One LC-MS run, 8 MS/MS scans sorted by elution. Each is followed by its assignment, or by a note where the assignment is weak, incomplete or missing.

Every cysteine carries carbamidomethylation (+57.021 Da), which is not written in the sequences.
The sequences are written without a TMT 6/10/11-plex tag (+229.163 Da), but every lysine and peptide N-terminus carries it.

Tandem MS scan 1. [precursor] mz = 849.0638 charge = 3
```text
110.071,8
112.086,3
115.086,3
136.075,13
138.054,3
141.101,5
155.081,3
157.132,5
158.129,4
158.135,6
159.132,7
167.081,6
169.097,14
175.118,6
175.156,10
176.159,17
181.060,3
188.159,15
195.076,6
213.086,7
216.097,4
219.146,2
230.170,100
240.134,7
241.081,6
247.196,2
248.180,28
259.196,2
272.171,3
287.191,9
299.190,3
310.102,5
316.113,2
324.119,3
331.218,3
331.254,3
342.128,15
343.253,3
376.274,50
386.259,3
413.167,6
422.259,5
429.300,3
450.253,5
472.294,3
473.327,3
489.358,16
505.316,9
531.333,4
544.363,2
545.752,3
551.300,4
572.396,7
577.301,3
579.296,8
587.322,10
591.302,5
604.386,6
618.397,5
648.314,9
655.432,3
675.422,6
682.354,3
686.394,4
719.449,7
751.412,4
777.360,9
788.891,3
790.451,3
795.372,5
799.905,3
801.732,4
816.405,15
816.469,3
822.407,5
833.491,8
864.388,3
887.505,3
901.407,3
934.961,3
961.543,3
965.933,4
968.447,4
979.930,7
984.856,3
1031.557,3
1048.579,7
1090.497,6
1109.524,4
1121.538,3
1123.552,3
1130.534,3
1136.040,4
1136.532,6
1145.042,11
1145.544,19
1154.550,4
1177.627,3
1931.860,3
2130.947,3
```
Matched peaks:
  112.09 R-NH3 immonium
  136.08 Y immonium
  230.17 cleaved tag
  259.20 a1
  287.19 b1
  376.27 y1
  422.26 a2
  450.25 b2
  489.36 y2
  551.30 a3
  579.30 b3
  618.40 y3
  648.31 b4-H2O
  719.45 y4
  777.36 b5-H2O
  795.37 b5
  816.41 precursor-H3PO4+++
  816.47 y5-NH3
  833.49 y5
  864.39 b6-H3PO4
  934.96 y14-H3PO4++
  961.54 y6
  979.93 b15-H3PO4++
  1031.56 y7-NH3
  1048.58 y7
  1177.63 y8
Possible identities:
1. GYESES[Phospho]SRYESQNTELK: low
2. GYESESS[Phospho]RYESQNTELK: very low
3. GYES[Phospho]ESSRYESQNTELK: very low
Protein's organism: Homo sapiens

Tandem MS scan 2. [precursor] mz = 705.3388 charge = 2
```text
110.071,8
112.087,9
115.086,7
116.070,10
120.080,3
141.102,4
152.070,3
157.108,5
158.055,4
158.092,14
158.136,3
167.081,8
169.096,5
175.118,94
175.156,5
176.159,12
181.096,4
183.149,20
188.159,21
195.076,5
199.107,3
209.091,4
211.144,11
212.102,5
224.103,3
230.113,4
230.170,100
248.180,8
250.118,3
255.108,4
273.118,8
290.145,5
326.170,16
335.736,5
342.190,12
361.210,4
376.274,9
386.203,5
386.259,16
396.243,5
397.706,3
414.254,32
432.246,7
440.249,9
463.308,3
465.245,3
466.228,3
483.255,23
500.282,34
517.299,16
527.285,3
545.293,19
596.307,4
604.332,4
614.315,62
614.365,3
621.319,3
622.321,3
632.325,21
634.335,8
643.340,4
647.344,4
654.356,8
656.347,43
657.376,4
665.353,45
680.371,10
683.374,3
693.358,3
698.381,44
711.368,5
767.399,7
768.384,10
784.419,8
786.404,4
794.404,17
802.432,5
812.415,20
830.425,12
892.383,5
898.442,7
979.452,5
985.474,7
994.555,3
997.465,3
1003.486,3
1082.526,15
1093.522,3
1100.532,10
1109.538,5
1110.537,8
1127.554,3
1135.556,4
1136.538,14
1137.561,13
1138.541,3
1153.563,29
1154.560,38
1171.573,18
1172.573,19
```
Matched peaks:
  112.09 R-NH3 immonium
  157.11 y1-H2O
  158.09 y1-NH3
  175.12 y1
  181.10 PT-H2O internal
  183.15 PL-CO internal
  199.11 PT internal
  211.14 PL internal
  230.17 cleaved tag
  273.12 y2-NH3
  290.15 y2
  326.17 PLD internal
  386.20 y3-NH3
  386.26 a2
  396.24 b2-H2O
  414.25 b2
  483.26 y4-NH3
  500.28 y4
  517.30 a3
  527.29 b3-H2O
  545.29 b3
  614.32 b4-H3PO4
  656.35 precursor-H3PO4++
  680.37 y6-H2O
  698.38 y6
  711.37 b5-H3PO4
  767.40 y7-H3PO4
  812.42 b6-H3PO4
  892.38 b6-H2O
  898.44 y8-H3PO4
  985.47 y9-H3PO4
Possible identities:
1. PSMS[Phospho]PTPLDR: high
Mods: phosphorylation on S4 | Molecular formula: C54[13C]4H98N14[15N]O21PS | Bond coverage: 6 of 9 | Protein's organism: Homo sapiens | Order not fixed by the main ion series: P1-S2, P5-T6, P7-L8

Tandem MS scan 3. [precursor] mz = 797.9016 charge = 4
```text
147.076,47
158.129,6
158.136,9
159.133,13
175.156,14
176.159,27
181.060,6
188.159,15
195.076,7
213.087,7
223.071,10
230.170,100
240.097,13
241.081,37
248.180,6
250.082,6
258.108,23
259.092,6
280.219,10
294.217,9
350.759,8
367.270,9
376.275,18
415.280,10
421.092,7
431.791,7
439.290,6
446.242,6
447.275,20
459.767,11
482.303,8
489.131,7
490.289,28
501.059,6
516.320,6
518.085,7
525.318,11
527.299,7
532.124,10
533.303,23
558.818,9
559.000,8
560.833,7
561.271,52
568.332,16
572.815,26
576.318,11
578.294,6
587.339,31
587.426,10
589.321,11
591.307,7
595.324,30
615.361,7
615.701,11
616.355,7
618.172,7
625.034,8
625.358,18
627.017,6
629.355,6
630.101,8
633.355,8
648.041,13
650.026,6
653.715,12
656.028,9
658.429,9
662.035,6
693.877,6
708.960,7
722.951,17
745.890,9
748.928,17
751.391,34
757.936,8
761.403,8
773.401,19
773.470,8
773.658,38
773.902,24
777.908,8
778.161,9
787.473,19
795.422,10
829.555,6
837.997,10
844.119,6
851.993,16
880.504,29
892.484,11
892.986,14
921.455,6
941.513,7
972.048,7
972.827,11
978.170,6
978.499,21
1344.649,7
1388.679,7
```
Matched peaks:
  230.17 cleaved tag
  367.27 y2++
  376.28 y1
  431.79 y3++
  446.24 b2
  459.77 b4++
  560.83 y5++
  561.27 b3
  572.82 b6++
  616.36 y6-H2O++
  625.36 y6++
  629.36 b7++
  693.88 b8++
  745.89 y9-H3PO4++
  751.39 b9++
  773.40 precursor-H3PO4++++
  773.66 precursor-H3PO4++++ M+1
  773.90 precursor-H3PO4++++ M+2
  795.42 y10-H3PO4++
  921.46 b13-H3PO4++
Possible identities:
1. SEDKPEIEDVGS[Phospho]DEEEEKK: high
Mods: phosphorylation on S12 | Molecular formula: C121[13C]16H223N26[15N]4O53P | Bond coverage: 12 of 18 | Protein's organism: Homo sapiens | Order not fixed by the main ion series: S1-E2, P5-E6, V10-D13

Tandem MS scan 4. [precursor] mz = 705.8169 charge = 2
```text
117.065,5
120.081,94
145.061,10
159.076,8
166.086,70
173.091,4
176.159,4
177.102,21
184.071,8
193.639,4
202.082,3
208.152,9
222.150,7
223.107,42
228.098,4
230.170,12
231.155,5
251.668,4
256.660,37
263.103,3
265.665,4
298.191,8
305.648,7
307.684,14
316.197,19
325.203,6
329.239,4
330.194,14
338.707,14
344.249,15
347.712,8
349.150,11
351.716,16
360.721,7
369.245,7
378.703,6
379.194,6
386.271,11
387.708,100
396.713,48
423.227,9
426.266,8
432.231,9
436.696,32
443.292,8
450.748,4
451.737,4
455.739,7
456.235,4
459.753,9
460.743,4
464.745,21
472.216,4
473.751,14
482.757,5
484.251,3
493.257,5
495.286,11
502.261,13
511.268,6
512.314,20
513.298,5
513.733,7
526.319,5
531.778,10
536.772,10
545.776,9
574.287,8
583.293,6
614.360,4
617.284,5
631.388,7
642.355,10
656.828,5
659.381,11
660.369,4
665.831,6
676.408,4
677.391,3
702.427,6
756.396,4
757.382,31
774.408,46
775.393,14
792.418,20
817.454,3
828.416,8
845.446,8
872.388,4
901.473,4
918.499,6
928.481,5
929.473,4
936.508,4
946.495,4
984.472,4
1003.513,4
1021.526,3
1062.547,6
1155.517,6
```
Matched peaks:
  117.07 GS-CO internal
  120.08 F immonium
  145.06 GS internal
  159.08 TG internal
  166.09 y1
  173.09 AT internal
  184.07 GSG-H2O internal
  202.08 GSG internal
  223.11 y2
  230.17 cleaved tag
  263.10 FD internal
  349.15 y4-H2O
  386.27 b1
  387.71 b5-H3PO4++
  423.23 b6-H3PO4++
  426.27 b2-NH3
  436.70 b5++
  443.29 b2
  472.22 b6++
  473.75 b7-H3PO4++
  502.26 b8-H3PO4++
  512.31 b3-H3PO4
  513.73 b7-H2O++
  545.78 b9-H3PO4++
  574.29 b10-H3PO4++
  656.83 precursor-H3PO4++
  659.38 b4-H3PO4
  774.41 b5-H3PO4
  845.45 b6-H3PO4
  872.39 b5
  946.50 b7-H3PO4
  1003.51 b8-H3PO4
Possible identities:
1. RGS[Phospho]FDATGSGF: high
Mods: phosphorylation on S3 | Molecular formula: C55[13C]4H89N15[15N]O22P | Bond coverage: 6 of 10 | Protein's organism: Homo sapiens | Order not fixed by the main ion series: S3-D5, T7-S9

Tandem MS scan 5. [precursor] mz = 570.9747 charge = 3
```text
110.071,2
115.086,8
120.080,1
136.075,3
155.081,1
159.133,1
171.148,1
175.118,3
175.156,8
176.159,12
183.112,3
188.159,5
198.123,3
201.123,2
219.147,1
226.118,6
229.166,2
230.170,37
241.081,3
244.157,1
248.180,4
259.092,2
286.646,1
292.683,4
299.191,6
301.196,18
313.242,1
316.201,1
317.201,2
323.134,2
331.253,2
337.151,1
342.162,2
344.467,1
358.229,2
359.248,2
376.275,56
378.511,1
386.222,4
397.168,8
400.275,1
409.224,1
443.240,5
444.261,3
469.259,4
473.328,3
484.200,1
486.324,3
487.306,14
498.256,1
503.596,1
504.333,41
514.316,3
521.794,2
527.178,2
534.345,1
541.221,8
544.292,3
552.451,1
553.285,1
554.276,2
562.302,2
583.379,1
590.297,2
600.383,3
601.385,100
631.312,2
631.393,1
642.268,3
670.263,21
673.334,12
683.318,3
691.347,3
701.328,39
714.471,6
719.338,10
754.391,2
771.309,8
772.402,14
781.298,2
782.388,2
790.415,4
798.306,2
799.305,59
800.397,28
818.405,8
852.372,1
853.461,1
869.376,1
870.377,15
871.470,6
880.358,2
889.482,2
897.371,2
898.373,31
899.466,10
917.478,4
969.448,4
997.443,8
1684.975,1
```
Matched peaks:
  198.12 PQ-CO internal
  226.12 PQ internal
  230.17 cleaved tag
  241.08 EE-H2O internal
  244.16 y2-NH3++
  259.09 EE internal
  292.68 y3-NH3++
  301.20 y3++
  317.20 b1
  359.25 y1-NH3
  376.28 y1
  386.22 b2-H3PO4
  443.24 b3-H3PO4
  484.20 b2
  486.32 y2-H2O
  487.31 y2-NH3
  504.33 y2
  541.22 b3
  583.38 y3-H2O
  601.39 y3
  642.27 a4
  670.26 b4
  701.33 b5-H3PO4
  714.47 y4
  771.31 a5
  781.30 b5-H2O
  799.31 b5
  800.40 b6-H3PO4
  870.38 a6
  880.36 b6-H2O
  898.37 b6
  899.47 b7-H3PO4
  969.45 a7
  997.44 b7
Possible identities:
1. SS[Phospho]GEEVVIPQK: low
2. S[Phospho]SGEEVVIPQK: low
Protein's organism: Homo sapiens

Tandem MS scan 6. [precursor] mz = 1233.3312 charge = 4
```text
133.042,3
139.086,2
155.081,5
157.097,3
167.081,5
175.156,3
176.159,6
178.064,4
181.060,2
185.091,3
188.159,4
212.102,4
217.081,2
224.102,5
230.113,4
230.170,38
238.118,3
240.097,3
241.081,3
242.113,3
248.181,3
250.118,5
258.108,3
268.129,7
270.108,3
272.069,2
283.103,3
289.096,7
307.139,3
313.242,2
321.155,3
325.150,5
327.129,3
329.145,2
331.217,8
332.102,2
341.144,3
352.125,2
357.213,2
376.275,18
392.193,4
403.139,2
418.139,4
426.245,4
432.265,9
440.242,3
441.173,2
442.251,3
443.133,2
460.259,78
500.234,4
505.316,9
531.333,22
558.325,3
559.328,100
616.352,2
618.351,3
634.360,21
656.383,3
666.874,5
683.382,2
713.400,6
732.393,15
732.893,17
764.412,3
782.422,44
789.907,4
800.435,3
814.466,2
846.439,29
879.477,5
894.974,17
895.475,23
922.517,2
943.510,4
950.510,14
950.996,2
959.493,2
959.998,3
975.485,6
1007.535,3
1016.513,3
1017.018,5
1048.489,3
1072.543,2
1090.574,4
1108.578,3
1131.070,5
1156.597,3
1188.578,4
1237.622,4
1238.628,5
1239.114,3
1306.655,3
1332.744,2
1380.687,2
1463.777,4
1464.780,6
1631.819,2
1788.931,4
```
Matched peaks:
  133.04 C(cam) immonium
  155.08 PG internal
  157.10 SP-CO internal
  167.08 SP-H2O internal
  185.09 SP internal
  212.10 TQ-H2O internal
  217.08 DT internal
  224.10 PGS-H2O internal
  230.11 TQ internal
  230.17 cleaved tag
  240.10 QE-H2O internal
  242.11 PGS internal
  258.11 QE internal
  289.10 CQ internal
  329.15 QEA internal
  331.22 b1
  332.10 GNC internal
  341.14 NEP internal
  376.28 y1
  403.14 NCQ internal
  418.14 CQE internal
  432.27 a2
  442.25 b2-H2O
  460.26 b2
  505.32 y2
  531.33 a3
  559.33 b3
  616.35 y3-H2O
  618.35 MKE internal
  634.36 y3
  656.38 b4
  666.87 y7++
  713.40 b5
  732.39 y8++
  732.89 y8++ M+1
  782.42 b6-H2O
  789.91 y9++
  800.44 b6
  814.47 PLDMK internal
  846.44 y5
  879.48 b7-H2O
  894.97 y11++
  895.48 y11++ M+1
  943.51 PLDMKE internal
  950.51 b8-H2O
  959.49 y12++
  960.00 y12++ M+1
  975.49 y6
  1007.54 b9-H2O
  1016.51 y13++
  1017.02 y13++ M+1
  1108.58 b10-H3PO4
  1131.07 y15++
  1188.58 y16++
  1237.62 b11-H3PO4
  1238.63 b11-H3PO4 M+1
  1332.74 y7
  1463.78 y8
  1464.78 y8 M+1
  1788.93 y11
Possible identities:
1. TEVPGSPAGT[Phospho]EGNCQEATGP[Oxidation]STVDTQNEPLDMKEPDEEK with an M+2 precursor: fairly high
Mods: phosphorylation on T10 and oxidation on P20 | Molecular formula: C192[13C]12H327N49[15N]3O82PS2 | Bond coverage: 19 of 38 | Protein's organism: Homo sapiens | Order not fixed by the main ion series: P7-V23, T25-Q26, P29-L30, P35-D36

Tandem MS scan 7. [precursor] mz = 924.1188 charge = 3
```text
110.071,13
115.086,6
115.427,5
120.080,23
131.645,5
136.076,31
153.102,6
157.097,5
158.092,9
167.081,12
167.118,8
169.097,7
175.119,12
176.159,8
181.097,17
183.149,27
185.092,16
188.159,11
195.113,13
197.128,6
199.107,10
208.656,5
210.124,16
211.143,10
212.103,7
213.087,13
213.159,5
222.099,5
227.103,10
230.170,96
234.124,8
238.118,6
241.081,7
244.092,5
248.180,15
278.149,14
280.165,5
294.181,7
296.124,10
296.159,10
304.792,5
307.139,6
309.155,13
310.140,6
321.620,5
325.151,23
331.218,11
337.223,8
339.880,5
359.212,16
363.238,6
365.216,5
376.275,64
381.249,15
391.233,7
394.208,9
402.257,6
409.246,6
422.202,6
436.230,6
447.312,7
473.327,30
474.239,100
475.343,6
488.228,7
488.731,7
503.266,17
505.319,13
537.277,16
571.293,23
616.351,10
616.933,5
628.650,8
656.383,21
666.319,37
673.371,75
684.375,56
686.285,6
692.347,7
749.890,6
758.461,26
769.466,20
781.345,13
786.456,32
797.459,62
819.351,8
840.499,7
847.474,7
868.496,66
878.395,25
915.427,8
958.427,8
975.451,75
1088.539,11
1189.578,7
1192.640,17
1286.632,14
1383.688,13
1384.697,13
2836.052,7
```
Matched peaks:
  120.08 F immonium
  157.10 PS-CO internal
  158.09 y1-NH3
  167.08 PS-H2O internal
  167.12 PP-CO internal
  169.10 AP internal
  175.12 y1
  181.10 PT-H2O internal
  183.15 PI-CO internal
  185.09 PS internal
  195.11 PP internal
  199.11 PT internal
  211.14 PI internal
  213.09 DP internal
  230.17 cleaved tag
  278.15 PPT-H2O internal
  296.16 PPT internal
  310.14 PPD internal
  325.15 y6-NH3++
  331.22 a1
  359.21 b1
  409.25 PPTI internal
  436.23 y4
  474.24 b2
  488.23 y9++
  488.73 y9++ M+1
  537.28 y5
  571.29 b3
  656.38 a4
  666.32 y6
  684.38 b4
  692.35 y13++
  769.47 a5
  781.35 y7
  797.46 b5
  840.50 a6
  868.50 b6
  878.40 y8
  958.43 y9-NH3
  975.45 y9
  1088.54 y10
  1189.58 y11
  1192.64 b10-H3PO4
  1286.63 y12
  1383.69 y13
  1384.70 y13 M+1
Possible identities:
1. EDPILAPSGT[Phospho]PPPTIPPDETFGGR: medium
2. EDPILAPS[Phospho]GTPPPTIPPDETFGGR: very low
Protein's organism: Homo sapiens

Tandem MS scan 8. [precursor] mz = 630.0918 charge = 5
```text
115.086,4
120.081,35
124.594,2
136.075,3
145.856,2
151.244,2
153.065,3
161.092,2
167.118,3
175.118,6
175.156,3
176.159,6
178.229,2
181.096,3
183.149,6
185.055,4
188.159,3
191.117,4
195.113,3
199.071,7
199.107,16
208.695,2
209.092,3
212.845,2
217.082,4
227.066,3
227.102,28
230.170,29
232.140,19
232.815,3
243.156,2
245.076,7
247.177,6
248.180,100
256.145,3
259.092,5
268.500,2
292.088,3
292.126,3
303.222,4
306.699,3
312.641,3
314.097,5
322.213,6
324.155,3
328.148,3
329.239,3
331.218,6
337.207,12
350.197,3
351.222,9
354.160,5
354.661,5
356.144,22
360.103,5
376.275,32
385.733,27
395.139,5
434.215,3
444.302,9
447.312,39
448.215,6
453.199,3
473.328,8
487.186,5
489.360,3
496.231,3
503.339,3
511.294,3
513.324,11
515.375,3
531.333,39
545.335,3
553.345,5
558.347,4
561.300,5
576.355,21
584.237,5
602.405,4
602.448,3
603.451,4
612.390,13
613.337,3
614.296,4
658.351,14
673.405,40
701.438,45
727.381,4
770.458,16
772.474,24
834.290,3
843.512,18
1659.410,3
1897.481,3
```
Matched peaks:
  120.08 F immonium
  167.12 PP-CO internal
  195.11 PP internal
  199.11 EP-CO internal
  209.09 EP-H2O internal
  217.08 ED-CO internal
  227.07 ED-H2O internal
  227.10 EP internal
  230.17 cleaved tag
  245.08 ED internal
  259.09 EE internal
  303.22 a1
  324.16 PPE internal
  331.22 b1
  337.21 y4++
  356.14 EPE internal
  360.10 DED internal
  376.28 y1
  385.73 y5++
  444.30 b2
  447.31 y2
  487.19 PEEM internal
  503.34 a3
  513.32 b3-H2O
  531.33 b3
  558.35 y3-H2O
  576.36 y3
  584.24 PEEMP internal
  612.39 b4-H2O
  673.41 y4
  701.44 b5
  770.46 y5
  772.47 b6
  843.51 b7
Possible identities:
1. TLSVAAAFNEDEDS[Phospho]EPEEMPPEAK with an M+2 precursor: low
2. TLSVAAAFN[Deamidated]EDEDS[Phospho]EPEEMPPEAK with an M+1 precursor: very low
Protein's organism: Homo sapiens

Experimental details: The biological material was derived from Homo sapiens. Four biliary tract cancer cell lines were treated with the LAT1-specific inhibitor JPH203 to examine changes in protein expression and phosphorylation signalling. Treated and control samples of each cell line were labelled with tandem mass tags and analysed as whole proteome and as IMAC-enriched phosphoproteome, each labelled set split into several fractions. Experimental condition: strain: KKU-213; material: biliary tract cancer cells; extract: IMAC phosphopeptide enrichment. Proteins were cut into peptides with trypsin. MS used: Q Exactive.